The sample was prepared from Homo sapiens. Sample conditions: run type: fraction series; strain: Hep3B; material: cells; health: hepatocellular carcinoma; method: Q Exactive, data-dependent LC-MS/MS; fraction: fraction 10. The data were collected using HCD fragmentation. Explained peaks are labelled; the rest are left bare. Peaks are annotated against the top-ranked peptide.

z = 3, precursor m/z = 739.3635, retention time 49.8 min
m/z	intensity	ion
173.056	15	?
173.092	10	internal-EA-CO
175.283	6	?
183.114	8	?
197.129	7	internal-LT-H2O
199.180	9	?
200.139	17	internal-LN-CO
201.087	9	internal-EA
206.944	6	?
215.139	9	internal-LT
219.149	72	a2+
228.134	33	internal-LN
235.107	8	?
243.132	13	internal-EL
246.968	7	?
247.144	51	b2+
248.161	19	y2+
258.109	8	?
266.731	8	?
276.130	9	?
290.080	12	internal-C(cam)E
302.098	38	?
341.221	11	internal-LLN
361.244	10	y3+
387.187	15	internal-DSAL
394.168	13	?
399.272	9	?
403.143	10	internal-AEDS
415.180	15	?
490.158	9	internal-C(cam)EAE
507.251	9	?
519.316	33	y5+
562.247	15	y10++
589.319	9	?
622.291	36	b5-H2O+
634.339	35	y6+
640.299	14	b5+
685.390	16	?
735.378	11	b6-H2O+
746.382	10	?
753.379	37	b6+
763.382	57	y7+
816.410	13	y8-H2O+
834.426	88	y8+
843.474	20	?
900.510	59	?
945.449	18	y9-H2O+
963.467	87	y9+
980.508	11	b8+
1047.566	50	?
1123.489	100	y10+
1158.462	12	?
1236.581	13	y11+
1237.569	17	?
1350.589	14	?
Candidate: VFYTELLNLC(cam)EAEDSALTK
Confidence in the match: high, 99%
Alternative assignments: none
Mods: carbamidomethylation on C10; Molecular formula: C98H154N22O34S; Monoisotopic mass: 2215.0719 Da; Matched intensity: 70%; Backbone bonds with an ion: 12 of 18; From protein: Transformation/transcription domain-associated protein (TRRAP, Q9Y4A5); Location: 1334-1352; Observed mass: 2215.069 Da; Order not fixed by the main ion series: V1-F2, Y3-E5, L7-N8, S15-A16, T18-K19